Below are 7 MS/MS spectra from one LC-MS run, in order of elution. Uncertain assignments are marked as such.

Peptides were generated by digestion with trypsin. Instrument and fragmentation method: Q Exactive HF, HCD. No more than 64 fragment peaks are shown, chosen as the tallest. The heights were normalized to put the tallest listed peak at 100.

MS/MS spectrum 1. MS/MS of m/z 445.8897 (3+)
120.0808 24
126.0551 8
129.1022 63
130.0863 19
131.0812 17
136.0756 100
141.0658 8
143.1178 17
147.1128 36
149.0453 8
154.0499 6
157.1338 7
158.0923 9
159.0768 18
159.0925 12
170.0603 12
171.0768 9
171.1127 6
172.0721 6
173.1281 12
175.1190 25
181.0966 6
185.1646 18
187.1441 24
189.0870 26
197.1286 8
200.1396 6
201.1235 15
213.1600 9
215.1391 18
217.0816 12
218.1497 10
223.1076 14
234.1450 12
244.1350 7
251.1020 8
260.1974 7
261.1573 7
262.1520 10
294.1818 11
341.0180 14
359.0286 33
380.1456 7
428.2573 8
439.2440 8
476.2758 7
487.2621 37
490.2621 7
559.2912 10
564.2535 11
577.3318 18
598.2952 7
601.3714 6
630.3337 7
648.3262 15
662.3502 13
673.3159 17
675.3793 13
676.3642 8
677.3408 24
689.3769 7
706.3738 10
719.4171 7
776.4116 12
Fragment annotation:
mz,ion
147.1128,y1
234.1450,y2
476.2758,y4
662.3502,y5
439.2440,y7++
159.0768,b2
129.1022,y1-H2O
130.0863,y1-NH3
141.0658,b2-H2O
131.0812,a2
159.0925,imm(W)
Proposed sequence: TGNAN[+0.9840]SKWEISK (weak); alternatively TGN[+0.9840]ANSKWEISK (very weak)

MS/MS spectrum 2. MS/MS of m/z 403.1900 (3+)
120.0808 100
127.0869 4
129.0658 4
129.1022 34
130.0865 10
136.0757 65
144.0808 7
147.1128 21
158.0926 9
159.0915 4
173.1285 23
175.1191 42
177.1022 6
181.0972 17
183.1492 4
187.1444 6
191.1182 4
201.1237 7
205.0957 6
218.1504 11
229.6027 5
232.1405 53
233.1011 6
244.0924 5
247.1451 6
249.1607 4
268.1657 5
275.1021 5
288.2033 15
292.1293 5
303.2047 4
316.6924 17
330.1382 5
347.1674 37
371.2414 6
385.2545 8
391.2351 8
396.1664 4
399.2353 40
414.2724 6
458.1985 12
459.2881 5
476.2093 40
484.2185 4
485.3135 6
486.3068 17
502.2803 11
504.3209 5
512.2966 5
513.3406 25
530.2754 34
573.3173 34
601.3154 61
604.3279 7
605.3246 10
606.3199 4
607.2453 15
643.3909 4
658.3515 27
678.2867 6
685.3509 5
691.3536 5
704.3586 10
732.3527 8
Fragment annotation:
mz,ion
175.1191,y1
232.1405,y2
347.1674,y3
476.2093,y4
607.2453,y5
678.2867,y6
399.2353,b3
530.2754,b4
601.3154,b5
732.3527,b6
158.0926,y1-NH3
330.1382,y3-NH3
458.1985,y4-H2O
229.6027,y4-H2O++
396.1664,y7-H2O++
127.0869,b2-NH3++
191.1182,b3-H2O++
371.2414,a3
502.2803,a4
573.3173,a5
704.3586,a6
Proposed sequence: RLEMAMEN[+0.9840]GR (very strong)
Monoisotopic mass: 1206.5485 Da; Precursor mass error: -0.3 ppm

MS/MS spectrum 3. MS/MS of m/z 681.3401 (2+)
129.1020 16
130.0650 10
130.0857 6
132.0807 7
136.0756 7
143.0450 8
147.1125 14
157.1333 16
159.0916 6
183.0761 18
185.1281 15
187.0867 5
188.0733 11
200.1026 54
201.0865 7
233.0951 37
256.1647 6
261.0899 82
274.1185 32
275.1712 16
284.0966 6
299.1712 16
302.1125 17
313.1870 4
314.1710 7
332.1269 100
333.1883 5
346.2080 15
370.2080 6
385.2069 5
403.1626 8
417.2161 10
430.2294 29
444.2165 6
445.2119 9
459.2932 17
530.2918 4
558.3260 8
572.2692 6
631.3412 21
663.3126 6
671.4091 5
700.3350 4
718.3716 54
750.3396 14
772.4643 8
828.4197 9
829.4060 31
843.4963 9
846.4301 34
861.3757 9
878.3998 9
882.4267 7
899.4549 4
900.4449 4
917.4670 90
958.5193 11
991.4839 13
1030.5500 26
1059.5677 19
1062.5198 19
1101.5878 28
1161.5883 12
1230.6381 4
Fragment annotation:
mz,ion
147.1125,y1
430.2294,y4
558.3260,y5
671.4091,y6
772.4643,y7
843.4963,y8
958.5193,y9
1059.5677,y10
530.2918,y10++
302.1125,b2
403.1626,b3
129.1020,y1-H2O
130.0857,y1-NH3
274.1185,a2
159.0916,imm(W)
Proposed sequence: DWTDATLKPGEK picked at isotope +1 (very strong)
Monoisotopic mass: 1359.6670 Da

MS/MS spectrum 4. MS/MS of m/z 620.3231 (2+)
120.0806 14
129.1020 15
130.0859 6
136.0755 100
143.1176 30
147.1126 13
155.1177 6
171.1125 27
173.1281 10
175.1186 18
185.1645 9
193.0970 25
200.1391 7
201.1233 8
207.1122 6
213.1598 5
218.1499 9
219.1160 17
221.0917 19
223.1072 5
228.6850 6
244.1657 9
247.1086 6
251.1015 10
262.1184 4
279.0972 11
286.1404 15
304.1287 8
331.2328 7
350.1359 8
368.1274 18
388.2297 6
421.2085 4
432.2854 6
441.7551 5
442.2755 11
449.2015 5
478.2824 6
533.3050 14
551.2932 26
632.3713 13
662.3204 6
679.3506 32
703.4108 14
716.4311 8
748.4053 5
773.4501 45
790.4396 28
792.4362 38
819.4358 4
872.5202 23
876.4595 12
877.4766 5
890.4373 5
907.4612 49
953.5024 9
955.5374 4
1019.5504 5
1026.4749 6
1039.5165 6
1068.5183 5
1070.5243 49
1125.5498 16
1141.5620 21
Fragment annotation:
mz,ion
175.1186,y1
533.3050,y5
632.3713,y6
703.4108,y7
790.4396,y8
953.5024,y9
1125.5498,y11
171.1125,b2
286.1404,b3
449.2015,b4
143.1176,a2
421.2085,a4
136.0755,imm(Y)
Proposed sequence: IGDYSAVSASLR picked at isotope +1 (very strong)
Monoisotopic mass: 1237.6303 Da

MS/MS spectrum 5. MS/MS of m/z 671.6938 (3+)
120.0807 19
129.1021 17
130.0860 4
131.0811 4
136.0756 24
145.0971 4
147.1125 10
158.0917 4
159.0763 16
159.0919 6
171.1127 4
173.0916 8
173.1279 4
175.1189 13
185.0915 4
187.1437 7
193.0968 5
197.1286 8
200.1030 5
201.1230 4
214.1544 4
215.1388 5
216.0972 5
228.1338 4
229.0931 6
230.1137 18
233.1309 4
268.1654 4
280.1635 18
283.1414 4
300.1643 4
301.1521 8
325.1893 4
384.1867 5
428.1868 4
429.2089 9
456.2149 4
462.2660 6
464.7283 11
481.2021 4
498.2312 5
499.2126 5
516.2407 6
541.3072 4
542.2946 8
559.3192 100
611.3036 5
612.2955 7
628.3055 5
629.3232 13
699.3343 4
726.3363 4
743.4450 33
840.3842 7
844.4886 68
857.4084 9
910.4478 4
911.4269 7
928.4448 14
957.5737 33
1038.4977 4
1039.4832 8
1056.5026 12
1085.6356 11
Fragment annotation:
mz,ion
175.1189,y1
462.2660,y4
559.3192,y5
280.1635,y5++
743.4450,y7
200.1030,b3
301.1521,b4
158.0917,y1-NH3
541.3072,y5-H2O
542.2946,y5-NH3
283.1414,b4-H2O
384.1867,b5-H2O
699.3343,b8-H2O
230.1137,internal-GAT
Proposed sequence: AGATTSIDATHIEAIPTVSR picked at isotope +2 (strong)
Monoisotopic mass: 2010.0382 Da

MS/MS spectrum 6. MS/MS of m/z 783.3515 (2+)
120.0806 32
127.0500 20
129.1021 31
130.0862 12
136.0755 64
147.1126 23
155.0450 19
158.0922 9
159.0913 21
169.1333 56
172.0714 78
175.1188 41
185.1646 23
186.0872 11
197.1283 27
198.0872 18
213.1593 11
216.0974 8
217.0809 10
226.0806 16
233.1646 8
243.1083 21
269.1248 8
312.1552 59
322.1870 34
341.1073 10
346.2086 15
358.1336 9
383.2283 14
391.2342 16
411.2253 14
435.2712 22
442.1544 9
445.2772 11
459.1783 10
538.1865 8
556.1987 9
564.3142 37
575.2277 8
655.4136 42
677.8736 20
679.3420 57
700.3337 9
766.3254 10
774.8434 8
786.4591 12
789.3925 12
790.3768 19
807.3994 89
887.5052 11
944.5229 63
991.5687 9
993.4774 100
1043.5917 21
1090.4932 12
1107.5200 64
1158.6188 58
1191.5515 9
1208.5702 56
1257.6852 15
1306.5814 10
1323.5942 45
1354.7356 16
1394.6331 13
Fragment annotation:
mz,ion
175.1188,y1
322.1870,y2
435.2712,y3
564.3142,y4
679.3420,y5
807.3994,y6
993.4774,y7
1107.5200,y8
1208.5702,y9
1323.5942,y10
1394.6331,y11
172.0714,b2
243.1083,b3
358.1336,b4
459.1783,b5
158.0922,y1-NH3
789.3925,y6-H2O
790.3768,y6-NH3
1090.4932,y8-NH3
1191.5515,y9-NH3
155.0450,b2-NH3
226.0806,b3-NH3
341.1073,b4-NH3
442.1544,b5-NH3
556.1987,b6-NH3
774.8434,prec-NH3++
186.0872,internal-NA
198.0872,internal-TN-H2O
216.0974,internal-TN
217.0809,internal-DT
120.0806,imm(F)
159.0913,imm(W)
Proposed sequence: GNADTNWQDEIFR (very strong)
Monoisotopic mass: 1564.6906 Da; Precursor mass error: -1.4 ppm

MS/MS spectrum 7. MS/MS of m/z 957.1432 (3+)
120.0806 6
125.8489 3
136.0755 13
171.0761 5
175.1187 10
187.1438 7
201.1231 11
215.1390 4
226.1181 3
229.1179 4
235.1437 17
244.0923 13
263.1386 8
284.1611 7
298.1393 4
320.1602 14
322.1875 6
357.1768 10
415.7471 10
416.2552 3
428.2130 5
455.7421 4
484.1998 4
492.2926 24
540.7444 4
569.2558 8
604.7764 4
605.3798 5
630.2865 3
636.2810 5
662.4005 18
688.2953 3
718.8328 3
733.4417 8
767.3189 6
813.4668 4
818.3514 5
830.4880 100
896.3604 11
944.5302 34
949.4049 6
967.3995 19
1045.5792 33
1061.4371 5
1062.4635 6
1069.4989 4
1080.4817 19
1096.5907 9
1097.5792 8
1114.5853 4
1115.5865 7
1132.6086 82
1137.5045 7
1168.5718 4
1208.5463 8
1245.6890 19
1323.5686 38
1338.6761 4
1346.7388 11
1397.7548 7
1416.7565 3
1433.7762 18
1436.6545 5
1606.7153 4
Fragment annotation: no assignments
Proposed sequence: not identified